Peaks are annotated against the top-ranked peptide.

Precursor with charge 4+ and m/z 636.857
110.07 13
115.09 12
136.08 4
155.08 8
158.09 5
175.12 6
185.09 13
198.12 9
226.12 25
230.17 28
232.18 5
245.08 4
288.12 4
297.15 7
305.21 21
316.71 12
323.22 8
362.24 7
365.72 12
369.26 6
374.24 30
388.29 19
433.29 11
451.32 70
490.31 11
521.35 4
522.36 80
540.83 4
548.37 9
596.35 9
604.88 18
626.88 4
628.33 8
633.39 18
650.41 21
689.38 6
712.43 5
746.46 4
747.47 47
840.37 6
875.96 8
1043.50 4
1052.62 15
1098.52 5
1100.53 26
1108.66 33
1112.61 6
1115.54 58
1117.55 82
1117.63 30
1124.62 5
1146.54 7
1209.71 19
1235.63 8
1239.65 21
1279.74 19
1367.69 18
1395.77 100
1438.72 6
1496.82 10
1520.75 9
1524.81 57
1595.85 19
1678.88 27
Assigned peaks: 198.12 int PQ-CO, 226.12 int PQ, 245.08 int DE, 288.12 int TAD, 297.15 int PQA, 305.21 whole tag, 365.72 y4-NH3 2+, 369.26 b1 2+, 374.24 y4 2+, 433.29 b2 2+, 451.32 y1, 490.31 b3 2+, 522.36 y2, 596.35 b5-H2O 2+, 633.39 y3-NH3, 650.41 y3, 689.38 b7-H2O 2+, 747.47 y4, 1108.66 b4, 1209.71 b5, 1395.77 b7, 1496.82 a8, 1524.81 b8, 1595.85 b9, 1678.88 b10-H2O
Candidate: (+304.21)-K(+304.21)QNETADEATTPQAK(+304.21) (prob. 99%)
Mods: a TMTpro tag on the N-terminus, a TMTpro tag on K1 and a TMTpro tag on K15 | Calculated mass: 2543.4013 Da | Matched intensity: 56% | Stretches of unproven order: A6-D7

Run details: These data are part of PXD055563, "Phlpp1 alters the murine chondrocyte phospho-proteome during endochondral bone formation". The biological source of the sample is Mus musculus. Sample details: material: chondrocytes; extract: total protein (unenriched); fraction: 03. The protein sample was treated with trypsin for digestion. Instrument for these spectra: Orbitrap Fusion Lumos.